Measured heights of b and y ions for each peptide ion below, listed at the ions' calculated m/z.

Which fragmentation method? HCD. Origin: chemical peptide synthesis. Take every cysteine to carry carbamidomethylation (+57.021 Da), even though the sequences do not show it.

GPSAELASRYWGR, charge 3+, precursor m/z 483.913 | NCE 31
155.08 14 b2
175.12 4 y1
232.14 1 y2
242.11 5 b3
412.71 2 y6(2+)
448.23 9 y7(2+)
504.77 20 y8(2+)
569.29 22 y9(2+)
581.28 2 y4
604.81 32 y10(2+)
648.33 100 y11(2+)

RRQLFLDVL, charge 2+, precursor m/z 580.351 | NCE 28
132.10 3 y1
231.17 1 y2
351.21 1 b5(2+)
407.76 3 b6(2+)
465.27 100 b7(2+)
514.80 11 b8(2+)
1028.60 2 b8

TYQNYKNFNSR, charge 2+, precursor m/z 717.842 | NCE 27
175.12 9 y1
262.15 11 y2
265.12 32 b2
376.19 16 y3
383.20 3 y6(2+)
393.18 23 b3
464.74 2 y7(2+)
507.22 22 b4
521.76 20 y8(2+)
523.26 24 y4
585.79 100 y9(2+)
637.31 81 y5
667.32 54 y10(2+)
670.28 20 b5
765.40 87 y6
798.38 2 b6
912.42 8 b7
928.46 58 y7
1042.51 91 y8
1059.49 3 b8
1170.57 58 y9
1173.53 2 b9

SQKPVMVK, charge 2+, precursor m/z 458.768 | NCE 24
147.11 33 y1
216.10 71 b2
246.18 12 y2
336.18 3 b6(2+)
344.19 6 b3
351.22 10 y6(2+)
377.22 7 y3
415.25 3 y7(2+)
441.25 4 b4
476.29 3 y4
540.31 3 b5
573.34 100 y5
671.35 15 b6
701.44 82 y6
770.42 24 b7

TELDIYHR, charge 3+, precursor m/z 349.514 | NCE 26
175.12 29 y1
231.10 27 b2
238.12 7 y3(2+)
294.67 25 y4(2+)
312.18 44 y2
352.18 23 y5(2+)
408.72 41 y6(2+)
459.21 6 b4
473.24 7 y7(2+)
475.24 100 y3
588.33 52 y4
703.35 88 y5

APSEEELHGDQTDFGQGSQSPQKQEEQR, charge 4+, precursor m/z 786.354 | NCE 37
169.10 39 b2
175.12 23 y1
256.13 8 b3
303.18 52 y2
385.17 3 b4
409.21 4 y6(2+)
432.22 24 y3
514.21 3 b5
521.77 36 y8(2+)
533.23 4 b10(2+)
561.26 33 y4
565.28 20 y9(2+)
597.26 3 b11(2+)
629.31 3 y10(2+)
643.26 5 b6
672.83 9 y11(2+)
689.32 50 y5
693.32 4 y18(3+)
701.34 35 y12(2+)
705.29 8 b13(2+)
765.37 8 y13(2+)
793.88 31 y14(2+)
796.36 12 y21(3+)
807.34 2 b15(2+)
817.42 39 y6
834.05 1 y22(3+)
867.41 23 y15(2+)
893.40 4 b8
920.08 2 y24(3+)
924.93 10 y16(2+)
945.47 14 y7
975.45 6 y17(2+)
992.11 8 y26(3+)
1007.42 5 b19(2+)
1039.48 3 y18(2+)
1042.53 100 y8
1065.45 3 b10
1096.99 2 y19(2+)
1125.50 15 y20(2+)
1129.56 42 y9
1193.51 1 b11
1194.03 7 y21(2+)
1250.58 1 y22(2+)
1257.62 10 y10
1344.65 7 y11
1401.67 17 y12
1409.58 3 b13
1529.73 1 y13
1586.75 4 y14
1733.82 1 y15

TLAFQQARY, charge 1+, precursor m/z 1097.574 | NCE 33
215.14 35 b2
286.18 99 b3
338.18 66 y2
409.22 25 y3
433.24 39 b4
537.28 22 y4
561.30 35 b5
689.36 28 b6
760.40 22 b7
883.44 17 y7
916.50 100 b8

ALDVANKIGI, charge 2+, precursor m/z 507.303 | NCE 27
132.10 15 y1
185.13 55 b2
189.12 26 y2
300.16 98 b3
302.21 2 y3
357.73 4 y7(2+)
399.22 15 b4
413.25 8 b8(2+)
430.30 13 y4
470.26 7 b5
471.78 4 y9(2+)
544.35 32 y5
584.30 3 b6
615.38 100 y6
712.40 8 b7
714.45 44 y7
825.48 21 b8
829.48 95 y8
882.50 11 b9